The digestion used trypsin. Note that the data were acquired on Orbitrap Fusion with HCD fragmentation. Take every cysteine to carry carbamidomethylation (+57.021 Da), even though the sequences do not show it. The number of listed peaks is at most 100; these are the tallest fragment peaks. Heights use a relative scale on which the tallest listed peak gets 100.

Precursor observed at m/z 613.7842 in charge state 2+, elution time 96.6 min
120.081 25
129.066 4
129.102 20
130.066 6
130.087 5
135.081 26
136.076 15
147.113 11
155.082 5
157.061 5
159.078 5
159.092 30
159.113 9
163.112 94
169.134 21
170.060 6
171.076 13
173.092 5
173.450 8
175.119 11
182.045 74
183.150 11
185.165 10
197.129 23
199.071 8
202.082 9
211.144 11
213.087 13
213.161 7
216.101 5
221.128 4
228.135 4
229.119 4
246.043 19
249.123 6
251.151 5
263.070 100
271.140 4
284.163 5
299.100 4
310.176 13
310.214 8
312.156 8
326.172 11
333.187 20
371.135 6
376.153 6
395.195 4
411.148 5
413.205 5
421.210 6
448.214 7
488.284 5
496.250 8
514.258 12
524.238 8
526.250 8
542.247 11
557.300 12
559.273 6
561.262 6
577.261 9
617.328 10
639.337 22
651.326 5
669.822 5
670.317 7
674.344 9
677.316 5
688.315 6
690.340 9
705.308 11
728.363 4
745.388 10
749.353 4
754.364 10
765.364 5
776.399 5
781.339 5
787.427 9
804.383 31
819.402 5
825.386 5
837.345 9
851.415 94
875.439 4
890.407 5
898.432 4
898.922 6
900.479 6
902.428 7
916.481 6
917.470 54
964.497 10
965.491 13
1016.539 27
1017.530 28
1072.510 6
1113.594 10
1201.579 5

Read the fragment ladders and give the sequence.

Given a precursor m/z of 613.7842 and a charge of 2+, the neutral mass equals 1225.554 Da.

y ladder, starting at 19.018 for water plus a proton, read from the C-terminus:
y1 147.113: +128.095 = K
y2 310.176: +163.063 = Y
y4 526.250: +216.074 = a gap that may be D + T, or E + S (this step gives no order)
y5 639.337: +113.087 = L/I
y6 754.364: +115.027 = D
y7 851.415: +97.051 = P
y8 964.497: +113.082 = L/I
Step from the last y ion to MH+: 262.06 = a gap that may be D + M(+15.99), or M + M (this step gives no order)

In the b series, reading runs from the N-terminus and begins at a proton (1.007):
b2 263.070: +262.063 = a gap that may be D + M(+15.99), or M + M (this step gives no order)
b3 376.153: +113.083 = L/I

Combined: [262.063]LPDL[216.074]YK. These steps give only the mass of each gap. I and L are not distinguished.

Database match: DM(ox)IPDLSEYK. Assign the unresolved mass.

DM(ox) accounts for the 262.063 gap (calc. 262.062).
SE accounts for the 216.074 gap (calc. 216.075).
Peptide mass: 1225.554 Da (calculated).

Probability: 0.99
Peak labels: 263.070 (b2); 851.415 (y7); 639.337 (y5); 129.102 (y1-18); 136.076 (Imm-Y); 310.176 (y2); 542.247 (PDLSE internal); 147.113 (y1); 326.172 (IPD internal); 705.308 (PDLSEY internal); 964.497 (y8); 754.364 (y6); 526.250 (y4); 199.071 (b2-64); 524.238 (b5-64); 312.156 (b3-64); 376.153 (b3); 421.210 (y3-18); 130.087 (y1-17); 413.205 (PDLS internal)